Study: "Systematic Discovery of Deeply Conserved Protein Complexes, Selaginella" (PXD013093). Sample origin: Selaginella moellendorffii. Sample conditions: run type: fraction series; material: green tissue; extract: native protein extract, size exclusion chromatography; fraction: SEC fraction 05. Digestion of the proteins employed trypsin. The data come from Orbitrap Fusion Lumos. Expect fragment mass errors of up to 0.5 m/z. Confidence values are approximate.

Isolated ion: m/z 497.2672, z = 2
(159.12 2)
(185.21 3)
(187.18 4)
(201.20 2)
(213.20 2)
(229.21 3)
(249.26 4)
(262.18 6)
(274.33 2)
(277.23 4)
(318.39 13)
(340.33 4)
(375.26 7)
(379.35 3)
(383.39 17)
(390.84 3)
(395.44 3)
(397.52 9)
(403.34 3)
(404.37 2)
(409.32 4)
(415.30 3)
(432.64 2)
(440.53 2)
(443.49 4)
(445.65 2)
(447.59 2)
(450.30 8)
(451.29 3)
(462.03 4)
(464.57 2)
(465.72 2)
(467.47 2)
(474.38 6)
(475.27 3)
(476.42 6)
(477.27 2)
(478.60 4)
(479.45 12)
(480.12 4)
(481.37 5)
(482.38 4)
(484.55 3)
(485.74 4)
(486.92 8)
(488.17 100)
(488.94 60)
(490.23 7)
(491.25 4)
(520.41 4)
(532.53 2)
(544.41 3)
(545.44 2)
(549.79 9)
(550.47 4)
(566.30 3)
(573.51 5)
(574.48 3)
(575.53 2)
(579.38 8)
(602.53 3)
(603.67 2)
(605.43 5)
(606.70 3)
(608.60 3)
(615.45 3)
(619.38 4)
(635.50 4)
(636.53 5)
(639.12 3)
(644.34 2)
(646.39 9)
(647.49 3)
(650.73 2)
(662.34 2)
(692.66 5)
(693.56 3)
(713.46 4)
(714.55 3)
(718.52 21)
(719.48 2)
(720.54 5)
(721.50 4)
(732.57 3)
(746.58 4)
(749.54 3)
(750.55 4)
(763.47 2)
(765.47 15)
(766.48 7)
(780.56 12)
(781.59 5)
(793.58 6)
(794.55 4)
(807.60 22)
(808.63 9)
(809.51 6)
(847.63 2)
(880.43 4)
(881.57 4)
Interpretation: GESFVVVEK
Confidence in the match: almost certain
PTMs: none | Calculated monoisotopic mass: 992.5179 Da | Explained intensity: 31% | Bond coverage: 7 of 8 | Measured neutral mass: 992.520 Da | Residues the ladder does not order: G1-E2
Identified fragments: y3 at 375.26 | y4 at 474.38 | y5 at 573.51 | y6 at 720.54 | y7 at 807.60 | b2 at 187.18 | b5 at 520.41 | b6 at 619.38 | b7 at 718.52 | b8 at 847.63 | b4-H2O at 403.34 | precursor-H2O(2+) at 488.17 | b7 isotope at 719.48 | y7 isotope at 808.63